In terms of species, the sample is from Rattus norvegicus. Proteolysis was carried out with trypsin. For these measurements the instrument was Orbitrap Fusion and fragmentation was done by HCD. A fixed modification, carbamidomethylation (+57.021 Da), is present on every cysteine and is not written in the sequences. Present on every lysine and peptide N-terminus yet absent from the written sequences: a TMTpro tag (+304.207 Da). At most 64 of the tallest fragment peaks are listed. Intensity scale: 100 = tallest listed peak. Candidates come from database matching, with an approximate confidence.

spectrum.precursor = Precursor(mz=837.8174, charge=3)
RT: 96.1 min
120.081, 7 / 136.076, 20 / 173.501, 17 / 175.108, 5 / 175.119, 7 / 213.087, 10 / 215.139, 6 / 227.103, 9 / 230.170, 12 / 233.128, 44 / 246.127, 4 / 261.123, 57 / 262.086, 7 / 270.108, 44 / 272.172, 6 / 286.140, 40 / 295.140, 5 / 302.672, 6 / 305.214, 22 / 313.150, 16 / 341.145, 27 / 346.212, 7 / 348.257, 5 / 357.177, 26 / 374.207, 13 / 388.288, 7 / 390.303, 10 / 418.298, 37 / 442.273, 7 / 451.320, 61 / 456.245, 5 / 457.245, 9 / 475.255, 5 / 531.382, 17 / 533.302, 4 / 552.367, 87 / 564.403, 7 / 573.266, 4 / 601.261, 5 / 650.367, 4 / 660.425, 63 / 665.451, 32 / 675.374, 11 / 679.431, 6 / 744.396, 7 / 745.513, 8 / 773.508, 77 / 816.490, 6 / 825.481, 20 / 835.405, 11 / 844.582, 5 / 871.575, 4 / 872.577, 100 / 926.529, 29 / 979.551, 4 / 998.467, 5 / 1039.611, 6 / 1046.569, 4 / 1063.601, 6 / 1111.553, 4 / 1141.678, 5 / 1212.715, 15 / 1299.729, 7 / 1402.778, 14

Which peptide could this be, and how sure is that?
IIELVPDGAPYITCITK (99%)

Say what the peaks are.
451.320 → y1
552.367 → y2
665.451 → y3
825.481 → y4
926.529 → y5
1039.611 → y6
1299.729 → y8
650.367 → y8^2
418.298 → b1
531.382 → b2
660.425 → b3
773.508 → b4
872.577 → b5
1141.678 → b8
1212.715 → b9
390.303 → a1
745.513 → a4
844.582 → a5
213.087 → int(PD)
215.139 → int(IT)
233.128 → int(PY-CO)
261.123 → int(PY)
262.086 → int(TC)
270.108 → int(PDG)
341.145 → int(PDGA)
374.207 → int(PYI)
475.255 → int(PYIT)
601.261 → int(PDGAPY)
136.076 → Y immonium
305.214 → intact tag

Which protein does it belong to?
Sodium/potassium-transporting ATPase subunit beta-3 (Atp1b3, Q63377), residues 178 to 194; number of other genes with the same peptide: 1.

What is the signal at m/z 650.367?
The annotation at m/z 650.367 is y8^2, which stands for the last 8 residues (PYITCITK), charge 2+.

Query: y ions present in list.
y1, y2, y3, y4, y5, y6 and y8.

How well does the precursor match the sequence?
Calculated m/z: 837.8178; error: -0.5 ppm.